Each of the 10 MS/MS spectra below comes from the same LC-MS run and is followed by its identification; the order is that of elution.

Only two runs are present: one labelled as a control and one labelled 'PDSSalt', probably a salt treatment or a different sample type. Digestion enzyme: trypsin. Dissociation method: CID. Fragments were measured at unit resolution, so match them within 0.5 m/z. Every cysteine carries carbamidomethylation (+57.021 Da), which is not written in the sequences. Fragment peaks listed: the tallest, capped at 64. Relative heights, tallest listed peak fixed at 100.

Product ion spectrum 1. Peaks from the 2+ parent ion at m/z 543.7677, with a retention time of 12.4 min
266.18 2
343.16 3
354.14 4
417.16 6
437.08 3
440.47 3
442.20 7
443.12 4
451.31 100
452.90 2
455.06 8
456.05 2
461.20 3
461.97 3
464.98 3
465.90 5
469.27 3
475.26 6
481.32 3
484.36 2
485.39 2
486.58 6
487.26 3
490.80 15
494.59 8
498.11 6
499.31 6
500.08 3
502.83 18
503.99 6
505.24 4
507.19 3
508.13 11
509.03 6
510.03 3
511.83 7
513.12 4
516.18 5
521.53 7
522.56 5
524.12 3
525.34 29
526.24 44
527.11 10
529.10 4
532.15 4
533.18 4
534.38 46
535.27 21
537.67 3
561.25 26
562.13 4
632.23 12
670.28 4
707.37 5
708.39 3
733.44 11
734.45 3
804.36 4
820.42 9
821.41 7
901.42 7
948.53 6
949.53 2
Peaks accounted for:
343.16,y4-NH3
354.14,b5
417.16,y5
437.08,b6-H2O
451.31,y11²⁺
508.13,b7-H2O
526.24,b7
527.11,b7+i
534.38,precursor-H2O²⁺
561.25,y7
562.13,y7+i
632.23,y8
670.28,b9
733.44,y9
734.45,y9+i
804.36,y10
901.42,y11
Best hit: GGAPATAGSGGAGR, probability 99%
Error: -0.5 ppm

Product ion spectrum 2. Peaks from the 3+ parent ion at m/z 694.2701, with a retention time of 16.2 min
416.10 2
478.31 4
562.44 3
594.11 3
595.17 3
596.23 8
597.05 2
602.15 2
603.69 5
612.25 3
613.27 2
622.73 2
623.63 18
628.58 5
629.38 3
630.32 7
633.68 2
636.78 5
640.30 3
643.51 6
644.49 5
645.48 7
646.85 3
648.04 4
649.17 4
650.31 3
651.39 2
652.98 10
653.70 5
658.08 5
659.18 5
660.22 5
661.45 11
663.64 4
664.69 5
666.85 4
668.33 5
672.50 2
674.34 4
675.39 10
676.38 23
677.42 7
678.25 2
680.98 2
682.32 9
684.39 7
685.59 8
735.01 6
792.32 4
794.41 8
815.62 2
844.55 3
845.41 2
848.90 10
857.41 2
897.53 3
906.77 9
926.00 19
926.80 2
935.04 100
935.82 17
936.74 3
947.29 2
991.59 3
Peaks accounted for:
596.23,b7-NH3
597.05,b7-NH3+i
602.15,y5
623.63,y18³⁺
661.45,y19³⁺
682.32,a8
848.90,y16²⁺
906.77,y17²⁺
926.00,y18-H2O²⁺
935.04,y18²⁺
947.29,y8
Best hit: VIGDGGNPDGHDDDDDGHHH, probability 90%
Error: -0.9 ppm

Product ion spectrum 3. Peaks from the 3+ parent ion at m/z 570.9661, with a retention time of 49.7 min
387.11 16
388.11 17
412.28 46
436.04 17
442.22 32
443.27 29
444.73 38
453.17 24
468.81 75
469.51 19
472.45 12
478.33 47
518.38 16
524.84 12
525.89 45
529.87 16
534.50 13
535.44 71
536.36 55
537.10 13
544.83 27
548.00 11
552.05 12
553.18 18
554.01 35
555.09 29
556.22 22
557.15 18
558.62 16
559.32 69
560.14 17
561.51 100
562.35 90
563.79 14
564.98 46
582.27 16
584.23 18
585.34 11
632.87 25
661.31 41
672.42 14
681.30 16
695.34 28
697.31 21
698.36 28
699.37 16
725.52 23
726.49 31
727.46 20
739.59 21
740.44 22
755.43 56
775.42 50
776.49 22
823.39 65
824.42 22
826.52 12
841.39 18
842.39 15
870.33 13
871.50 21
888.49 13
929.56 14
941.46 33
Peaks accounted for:
388.11,y8²⁺
412.28,b7²⁺
444.73,y9²⁺
453.17,b4
468.81,b8²⁺
525.89,b9²⁺
582.27,b5
661.31,y7
695.34,b6 or y13²⁺
725.52,b14²⁺
775.42,y8
776.49,y8+i
823.39,b7
824.42,b7+i
888.49,y9
Best hit: AHLMEIQINGGTIADK, probability 99%
Error: -0.3 ppm

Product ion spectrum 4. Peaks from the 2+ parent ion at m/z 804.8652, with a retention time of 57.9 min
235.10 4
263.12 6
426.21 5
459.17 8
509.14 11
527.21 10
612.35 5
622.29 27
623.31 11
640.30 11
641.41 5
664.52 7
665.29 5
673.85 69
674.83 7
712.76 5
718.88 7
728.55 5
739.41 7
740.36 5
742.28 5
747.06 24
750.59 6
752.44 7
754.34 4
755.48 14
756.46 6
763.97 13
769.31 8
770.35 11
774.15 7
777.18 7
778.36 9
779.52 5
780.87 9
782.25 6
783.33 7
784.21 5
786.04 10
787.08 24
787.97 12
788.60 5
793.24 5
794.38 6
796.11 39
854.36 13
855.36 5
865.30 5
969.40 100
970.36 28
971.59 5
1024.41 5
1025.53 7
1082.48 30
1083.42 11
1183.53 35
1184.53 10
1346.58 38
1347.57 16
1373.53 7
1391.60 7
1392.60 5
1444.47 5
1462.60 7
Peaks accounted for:
235.10,a2
263.12,b2
426.21,b3
509.14,b4-H2O
527.21,b4
612.35,a5
622.29,b5-H2O
623.31,b5-H2O+i
640.30,b5
641.41,b5+i
673.85,y11²⁺
739.41,y6
755.48,b6
756.46,b6+i
796.11,precursor-H2O²⁺
854.36,y7
855.36,y7+i
969.40,y8
970.36,y8+i
1082.48,y9
1083.42,y9+i
1183.53,y10
1184.53,y10+i
1346.58,y11
1347.57,y11+i
1373.53,b11-H2O
1391.60,b11
1392.60,b11+i
1462.60,b12
Best hit: YVYTIDDDCFVAK, probability 99%
Error: -1.2 ppm

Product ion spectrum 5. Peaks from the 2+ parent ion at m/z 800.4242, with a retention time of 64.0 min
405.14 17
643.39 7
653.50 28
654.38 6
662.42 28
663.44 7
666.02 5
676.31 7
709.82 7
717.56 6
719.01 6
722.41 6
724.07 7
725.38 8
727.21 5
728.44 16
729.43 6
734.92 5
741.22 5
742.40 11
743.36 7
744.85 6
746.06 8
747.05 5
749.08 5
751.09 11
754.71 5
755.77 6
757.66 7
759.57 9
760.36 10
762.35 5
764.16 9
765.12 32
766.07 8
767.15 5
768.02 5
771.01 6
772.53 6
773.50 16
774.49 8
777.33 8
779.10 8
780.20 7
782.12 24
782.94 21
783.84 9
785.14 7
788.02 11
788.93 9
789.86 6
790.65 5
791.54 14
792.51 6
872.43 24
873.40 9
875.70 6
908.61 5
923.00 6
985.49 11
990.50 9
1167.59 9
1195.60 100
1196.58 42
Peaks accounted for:
405.14,b3
653.50,y11-H2O²⁺
662.42,y11²⁺
719.01,y12²⁺
725.38,y6
728.44,b6
729.43,b6+i
791.54,precursor-H2O²⁺
872.43,y7
873.40,y7+i
985.49,y8
1195.60,y10
1196.58,y10+i
Best hit: YLQPIIFNTYEAK, probability 99%
Error: -0.4 ppm

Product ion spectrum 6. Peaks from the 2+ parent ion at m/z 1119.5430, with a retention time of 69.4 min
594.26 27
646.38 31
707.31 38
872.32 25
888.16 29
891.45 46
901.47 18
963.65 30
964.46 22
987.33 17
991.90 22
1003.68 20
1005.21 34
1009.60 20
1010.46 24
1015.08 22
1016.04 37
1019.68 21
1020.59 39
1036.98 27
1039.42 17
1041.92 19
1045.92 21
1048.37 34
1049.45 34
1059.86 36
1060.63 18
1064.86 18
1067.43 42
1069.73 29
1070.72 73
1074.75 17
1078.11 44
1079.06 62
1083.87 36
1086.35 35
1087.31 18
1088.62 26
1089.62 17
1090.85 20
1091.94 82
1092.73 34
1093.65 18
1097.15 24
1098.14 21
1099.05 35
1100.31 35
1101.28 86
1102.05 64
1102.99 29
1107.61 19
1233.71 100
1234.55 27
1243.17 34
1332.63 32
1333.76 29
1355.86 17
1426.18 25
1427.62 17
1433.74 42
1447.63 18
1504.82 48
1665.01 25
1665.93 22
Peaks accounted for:
594.26,y5
707.31,y6
891.45,y8
987.33,b11-H2O
1233.71,y11
1234.55,y11+i
1332.63,y12
1333.76,y12+i
1433.74,y13
1504.82,y14
Best hit: AAGDGTTCATVLTQAILTEGCK, probability 99%
Error: +2.1 ppm

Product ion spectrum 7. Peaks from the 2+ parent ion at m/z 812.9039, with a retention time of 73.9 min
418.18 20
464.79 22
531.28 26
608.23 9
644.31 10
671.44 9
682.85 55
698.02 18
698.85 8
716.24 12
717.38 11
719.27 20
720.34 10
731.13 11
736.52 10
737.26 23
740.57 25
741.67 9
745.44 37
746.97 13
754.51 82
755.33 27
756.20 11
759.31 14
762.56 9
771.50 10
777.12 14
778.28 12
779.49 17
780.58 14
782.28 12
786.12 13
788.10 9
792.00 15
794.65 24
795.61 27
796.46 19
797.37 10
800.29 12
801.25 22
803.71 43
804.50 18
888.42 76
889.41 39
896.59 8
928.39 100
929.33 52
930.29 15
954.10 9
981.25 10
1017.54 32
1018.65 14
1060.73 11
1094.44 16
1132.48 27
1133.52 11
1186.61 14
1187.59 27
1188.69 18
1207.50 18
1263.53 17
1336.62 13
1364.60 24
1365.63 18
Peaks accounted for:
418.18,y3
531.28,y4
608.23,b5
644.31,y5
682.85,y11²⁺
719.27,b6-H2O
720.34,b6-H2O+i
737.26,b6
803.71,precursor-H2O²⁺
888.42,y7
889.41,y7+i
1017.54,y8
1018.65,y8+i
1094.44,b9
1132.48,y9
1133.52,y9+i
1207.50,b10
1263.53,y10
1336.62,b11
1364.60,y11
1365.63,y11+i
Best hit: FITMDEPFLLENR, probability 99%
Error: -2.1 ppm

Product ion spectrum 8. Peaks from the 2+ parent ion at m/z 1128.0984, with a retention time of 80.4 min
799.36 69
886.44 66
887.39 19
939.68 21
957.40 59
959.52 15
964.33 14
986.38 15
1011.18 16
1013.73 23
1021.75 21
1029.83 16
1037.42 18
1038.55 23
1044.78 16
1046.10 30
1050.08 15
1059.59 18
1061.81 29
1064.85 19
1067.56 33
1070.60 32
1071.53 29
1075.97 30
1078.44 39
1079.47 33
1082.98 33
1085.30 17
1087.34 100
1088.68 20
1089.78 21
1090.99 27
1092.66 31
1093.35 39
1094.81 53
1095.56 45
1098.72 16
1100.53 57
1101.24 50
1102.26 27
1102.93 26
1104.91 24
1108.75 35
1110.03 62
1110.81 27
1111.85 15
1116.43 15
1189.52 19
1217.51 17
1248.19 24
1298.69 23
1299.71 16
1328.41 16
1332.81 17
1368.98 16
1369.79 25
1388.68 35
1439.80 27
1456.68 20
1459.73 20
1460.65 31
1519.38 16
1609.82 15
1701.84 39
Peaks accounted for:
799.36,y7
886.44,y8
887.39,y8+i
957.40,y9
1038.55,b11
1070.60,y10
1217.51,y11
1298.69,b13
1299.71,b13+i
1369.79,b14
1388.68,y13
1439.80,b15-NH3
1456.68,b15
1459.73,y14
1701.84,y17
Best hit: LDILVNGAAGNFLASPEDLTPK, probability 90%
Error: -1.0 ppm

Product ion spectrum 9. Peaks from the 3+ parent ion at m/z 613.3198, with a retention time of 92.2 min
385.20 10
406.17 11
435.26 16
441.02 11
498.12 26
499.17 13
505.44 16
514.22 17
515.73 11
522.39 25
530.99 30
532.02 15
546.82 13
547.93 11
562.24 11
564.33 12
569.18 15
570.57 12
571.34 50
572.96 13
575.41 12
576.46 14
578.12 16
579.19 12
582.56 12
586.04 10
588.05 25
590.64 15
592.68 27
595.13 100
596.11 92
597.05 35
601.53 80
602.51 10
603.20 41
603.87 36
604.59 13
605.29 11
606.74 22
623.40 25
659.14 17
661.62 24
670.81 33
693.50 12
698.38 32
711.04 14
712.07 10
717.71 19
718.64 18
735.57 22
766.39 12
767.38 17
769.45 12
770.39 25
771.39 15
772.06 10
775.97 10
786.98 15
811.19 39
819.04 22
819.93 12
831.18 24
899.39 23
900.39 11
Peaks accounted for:
385.20,b4
406.17,b8²⁺
435.26,y3
498.12,b5
514.22,y8²⁺
522.39,y4
569.18,b6
623.40,y5
670.81,y11²⁺
698.38,b7
770.39,y6
771.39,y6+i
775.97,b14²⁺
899.39,y7
900.39,y7+i
Best hit: AQNALAEIQEFTSFLR, probability 99%
Error: +0.3 ppm

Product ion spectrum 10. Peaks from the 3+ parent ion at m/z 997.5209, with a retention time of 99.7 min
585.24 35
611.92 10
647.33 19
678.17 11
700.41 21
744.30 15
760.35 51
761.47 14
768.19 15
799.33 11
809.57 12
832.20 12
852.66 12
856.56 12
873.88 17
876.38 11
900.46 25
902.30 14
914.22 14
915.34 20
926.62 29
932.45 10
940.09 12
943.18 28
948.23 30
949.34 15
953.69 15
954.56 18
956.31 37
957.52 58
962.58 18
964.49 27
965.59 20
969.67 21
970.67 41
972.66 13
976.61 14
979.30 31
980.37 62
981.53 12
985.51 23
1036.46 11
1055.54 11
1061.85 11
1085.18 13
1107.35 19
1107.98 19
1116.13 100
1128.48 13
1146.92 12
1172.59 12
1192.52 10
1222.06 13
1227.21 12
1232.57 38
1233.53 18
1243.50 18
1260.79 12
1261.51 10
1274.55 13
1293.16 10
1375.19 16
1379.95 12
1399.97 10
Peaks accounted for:
585.24,y5
647.33,b6
700.41,y6
744.30,y14²⁺
760.35,b7
761.47,b7+i
902.30,y8
956.31,b9
1116.13,y21²⁺
1128.48,y10-H2O
1172.59,y22²⁺
Best hit: FVELTGIPVTTTLMGLGNFPSDDPLSLR, probability 90%
Error: -2.1 ppm